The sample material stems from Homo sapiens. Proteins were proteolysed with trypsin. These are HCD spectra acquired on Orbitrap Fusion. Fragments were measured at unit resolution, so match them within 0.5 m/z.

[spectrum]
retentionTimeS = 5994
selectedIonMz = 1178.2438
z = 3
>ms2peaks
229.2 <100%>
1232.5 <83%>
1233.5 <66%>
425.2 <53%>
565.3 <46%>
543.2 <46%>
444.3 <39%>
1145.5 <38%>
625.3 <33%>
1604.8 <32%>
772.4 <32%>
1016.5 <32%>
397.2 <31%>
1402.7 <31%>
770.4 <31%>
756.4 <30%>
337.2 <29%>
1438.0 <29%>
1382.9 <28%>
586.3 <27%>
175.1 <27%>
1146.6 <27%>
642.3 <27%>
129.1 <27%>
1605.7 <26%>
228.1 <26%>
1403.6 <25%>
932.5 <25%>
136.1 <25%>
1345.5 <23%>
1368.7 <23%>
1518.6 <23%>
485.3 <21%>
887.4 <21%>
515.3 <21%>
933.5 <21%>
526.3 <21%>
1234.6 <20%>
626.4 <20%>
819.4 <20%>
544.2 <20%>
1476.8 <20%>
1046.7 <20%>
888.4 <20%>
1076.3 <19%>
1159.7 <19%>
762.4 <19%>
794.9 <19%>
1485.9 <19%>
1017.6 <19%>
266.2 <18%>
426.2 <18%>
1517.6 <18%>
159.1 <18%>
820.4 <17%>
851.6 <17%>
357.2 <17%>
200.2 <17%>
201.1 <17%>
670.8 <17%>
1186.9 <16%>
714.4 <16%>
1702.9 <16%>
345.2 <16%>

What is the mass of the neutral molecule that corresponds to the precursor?
From (m/z − 1.00728) × 3 we get 3531.710 Da.

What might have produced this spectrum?
VTENVVQPMKELYGINLSDGLSEEDFSIYSR [0.99]

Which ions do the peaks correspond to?
136.1 imm(Y), 175.1 y1, 425.2 y3, 444.3 b4, 515.3 a5, 526.3 b5-NH3, 543.2 b5, 544.2 b5 iso1, 625.3 y5, 642.3 b6, 770.4 b7, 772.4 y6, 794.9 b14^2, 851.6 b15^2, 887.4 y7, 1016.5 y8, 1017.6 y8 iso1, 1145.5 y9, 1146.6 y9 iso1, 1232.5 y10, 1233.5 y10 iso1, 1345.5 y11, 1368.7 b12, 1402.7 y12, 1403.6 y12 iso1, 1517.6 y13, 1604.8 y14, 1605.7 y14 iso1

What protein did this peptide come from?
Polyphosphoinositide phosphatase (FIG4, Q92562), residues 790 to 820.

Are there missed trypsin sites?
1 altogether: after K10.